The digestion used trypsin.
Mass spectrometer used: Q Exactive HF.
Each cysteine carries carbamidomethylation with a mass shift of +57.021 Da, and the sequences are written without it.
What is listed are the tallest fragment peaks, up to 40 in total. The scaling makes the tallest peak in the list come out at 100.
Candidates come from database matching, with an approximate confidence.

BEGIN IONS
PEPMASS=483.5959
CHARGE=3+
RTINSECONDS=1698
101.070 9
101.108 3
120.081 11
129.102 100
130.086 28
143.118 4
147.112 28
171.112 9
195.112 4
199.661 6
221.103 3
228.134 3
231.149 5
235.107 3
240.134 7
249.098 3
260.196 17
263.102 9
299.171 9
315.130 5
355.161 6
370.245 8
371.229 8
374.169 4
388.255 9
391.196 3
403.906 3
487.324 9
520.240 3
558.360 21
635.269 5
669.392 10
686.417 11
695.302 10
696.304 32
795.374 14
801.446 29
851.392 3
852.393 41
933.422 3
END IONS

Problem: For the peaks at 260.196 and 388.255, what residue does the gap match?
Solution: The difference is 128.059, which corresponds to glutamine (Q), residue mass 128.059.

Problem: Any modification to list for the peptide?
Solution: No reportable modification.

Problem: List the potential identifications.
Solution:
- KFDEKDQAVQLK | confident, 99%

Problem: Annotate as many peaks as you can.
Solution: imm. Q 101.070; a1 101.108; imm. F 120.081; y1-18 129.102; y1-17 130.086; y1 147.112; y2 260.196; internal QAV 299.171; internal DQA 315.130; y3-18 370.245; y3-17 371.229; b3-17 374.169; y3 388.255; b3 391.196; y4 487.324; b4 520.240; y5 558.360; y6-17 669.392; y6 686.417; y7 801.446